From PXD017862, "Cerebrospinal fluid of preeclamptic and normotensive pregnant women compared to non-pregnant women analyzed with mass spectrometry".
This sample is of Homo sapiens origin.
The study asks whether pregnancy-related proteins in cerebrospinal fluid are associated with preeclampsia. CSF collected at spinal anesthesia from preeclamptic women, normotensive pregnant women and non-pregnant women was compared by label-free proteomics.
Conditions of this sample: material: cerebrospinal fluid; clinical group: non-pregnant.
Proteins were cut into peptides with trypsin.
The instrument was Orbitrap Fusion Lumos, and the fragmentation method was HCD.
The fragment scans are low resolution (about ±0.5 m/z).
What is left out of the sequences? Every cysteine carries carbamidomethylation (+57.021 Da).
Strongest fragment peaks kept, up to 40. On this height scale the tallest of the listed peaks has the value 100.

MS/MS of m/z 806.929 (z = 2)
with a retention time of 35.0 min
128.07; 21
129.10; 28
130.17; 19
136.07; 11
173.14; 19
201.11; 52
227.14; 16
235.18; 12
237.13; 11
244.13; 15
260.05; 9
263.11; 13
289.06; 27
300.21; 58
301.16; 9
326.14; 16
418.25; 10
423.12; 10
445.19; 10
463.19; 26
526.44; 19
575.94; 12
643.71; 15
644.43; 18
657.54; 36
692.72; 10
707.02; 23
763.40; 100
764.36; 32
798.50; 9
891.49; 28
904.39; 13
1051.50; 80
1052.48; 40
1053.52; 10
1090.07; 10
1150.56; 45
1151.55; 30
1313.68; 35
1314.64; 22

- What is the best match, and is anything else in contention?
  {"SLVYVCKPTFVGSR": "confident, 99%"}

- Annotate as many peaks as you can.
  418.25 y4, 763.40 y7, 891.49 y8, 1051.50 y9, 526.44 y9++, 1150.56 y10, 575.94 y10++, 1313.68 y11, 657.54 y11++, 707.02 y12++, 201.11 b2, 300.21 b3, 463.19 b4, 244.13 y2-H2O, 445.19 b4-H2O, 173.14 a2, 136.07 Imm-Y, 764.36 y7 13C, 1052.48 y9 13C, 1151.55 y10 13C, 1314.64 y11 13C

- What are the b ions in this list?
  b2, b3 and b4.

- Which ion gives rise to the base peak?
  At m/z 763.40: y7, corresponding to the last 7 residues (PTFVGSR), charge 1+.